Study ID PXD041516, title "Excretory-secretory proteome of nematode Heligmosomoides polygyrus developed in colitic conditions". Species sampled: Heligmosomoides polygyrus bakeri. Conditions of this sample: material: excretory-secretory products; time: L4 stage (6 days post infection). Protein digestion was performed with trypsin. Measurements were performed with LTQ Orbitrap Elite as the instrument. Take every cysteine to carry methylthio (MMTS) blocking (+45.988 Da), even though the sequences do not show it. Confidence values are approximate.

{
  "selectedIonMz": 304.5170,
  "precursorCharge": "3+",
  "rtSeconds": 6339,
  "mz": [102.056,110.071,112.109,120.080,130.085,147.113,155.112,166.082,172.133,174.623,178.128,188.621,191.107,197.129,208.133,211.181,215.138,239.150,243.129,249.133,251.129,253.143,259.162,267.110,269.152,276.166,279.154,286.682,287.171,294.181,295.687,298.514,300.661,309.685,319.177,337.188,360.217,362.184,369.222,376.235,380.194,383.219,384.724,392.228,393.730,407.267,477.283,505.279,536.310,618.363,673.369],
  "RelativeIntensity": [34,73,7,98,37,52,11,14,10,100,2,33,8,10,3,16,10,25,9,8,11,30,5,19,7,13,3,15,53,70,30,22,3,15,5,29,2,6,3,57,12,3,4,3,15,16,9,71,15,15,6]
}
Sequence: (+26)-VLHELFK (prob. 90%)
Modifications: an acetaldehyde adduct on the N-terminus | Theoretical neutral mass: 910.5276 Da | Intensity explained: 67% | Protein match: Saposin B-type domain-containing protein (HPBE_LOCUS24235, A0A183GNG6) | Position in protein: 81-87 | Species: Heligmosomoides polygyrus | Precursor neutral mass: 910.529 Da
Matched peaks: immonium F at 120.080; immonium H at 110.071; b4 at 505.279; y2 at 294.181; b3 at 376.235; y1 at 147.113; y1-NH3 at 130.085; immonium E at 102.056; b3++ at 188.621; b4++ at 253.143; y5++ at 337.188; precursor-H2O+++ at 298.514; internal-HE at 267.110; a2 at 211.181; y3 at 407.267; y6++ at 393.730; y4 at 536.310; b5++ at 309.685; b5 at 618.363; internal-LHE at 380.194; a4 at 477.283; internal-LHE-H2O at 362.184; y5 at 673.369; y6-H2O++ at 384.724; b6++ at 383.219